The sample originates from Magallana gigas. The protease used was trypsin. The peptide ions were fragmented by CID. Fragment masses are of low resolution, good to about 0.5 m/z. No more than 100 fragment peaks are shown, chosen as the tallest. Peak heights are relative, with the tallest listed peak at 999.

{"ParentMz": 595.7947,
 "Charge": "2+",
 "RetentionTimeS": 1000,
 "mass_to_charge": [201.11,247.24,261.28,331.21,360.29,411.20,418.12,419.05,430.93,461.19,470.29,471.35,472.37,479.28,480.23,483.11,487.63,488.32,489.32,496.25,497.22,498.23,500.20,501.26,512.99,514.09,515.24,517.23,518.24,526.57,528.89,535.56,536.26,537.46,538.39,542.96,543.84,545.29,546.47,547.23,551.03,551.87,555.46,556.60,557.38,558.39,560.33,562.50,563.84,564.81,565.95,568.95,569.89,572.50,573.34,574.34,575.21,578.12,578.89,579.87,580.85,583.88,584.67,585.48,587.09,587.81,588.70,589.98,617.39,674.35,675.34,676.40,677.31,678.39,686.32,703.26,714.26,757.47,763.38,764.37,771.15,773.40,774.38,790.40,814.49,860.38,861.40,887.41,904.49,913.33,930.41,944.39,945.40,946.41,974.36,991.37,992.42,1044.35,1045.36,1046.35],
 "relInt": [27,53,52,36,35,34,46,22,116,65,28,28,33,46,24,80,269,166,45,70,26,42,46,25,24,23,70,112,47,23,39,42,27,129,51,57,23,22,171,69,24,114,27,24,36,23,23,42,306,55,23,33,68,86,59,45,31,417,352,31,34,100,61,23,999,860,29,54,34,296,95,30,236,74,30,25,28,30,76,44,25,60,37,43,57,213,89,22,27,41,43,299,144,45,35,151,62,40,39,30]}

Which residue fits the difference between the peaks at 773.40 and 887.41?
For a gap of 114.01, the match is asparagine (N), with residue mass 114.04.

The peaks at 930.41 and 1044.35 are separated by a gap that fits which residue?
It works out to 113.94, which fits asparagine (N) (residue mass 114.04).

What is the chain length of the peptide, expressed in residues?
The peptide has 11 residues.

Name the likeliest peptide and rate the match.
VM(+15.99)GNVGEQVNK
P(correct): 0.99
Other candidates: none

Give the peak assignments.
261.28 -> y2+, 360.29 -> y3+, 488.32 -> y4+, 617.39 -> y5+, 674.35 -> y6+, 773.40 -> y7+, 887.41 -> y8+, 944.39 -> y9+, 546.47 -> y10++, 247.24 -> b2+, 418.12 -> b4+, 517.23 -> b5+, 703.26 -> b7+, 930.41 -> b9+, 1044.35 -> b10+, 470.29 -> y4-H2O+, 537.46 -> y10-H2O++, 500.20 -> b5-NH3+, 686.32 -> b7-NH3+, 587.09 -> prec-H2O++, 489.32 -> y4+ 13C, 518.24 -> b5+ 13C, 675.34 -> y6+ 13C, 774.38 -> y7+ 13C, 945.40 -> y9+ 13C

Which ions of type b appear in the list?
b2, b4, b5, b7, b9 and b10.

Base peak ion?
That's prec-H2O++ at m/z 587.09, in other words the whole peptide after loss of water.

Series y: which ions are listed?
y2, y3, y4, y5, y6, y7, y8, y9 and y10.

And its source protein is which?
T-complex protein 11-like protein 1 (A0A8W8JBW4), residues 392 to 402; the same sequence is also encoded elsewhere (other genes: 1).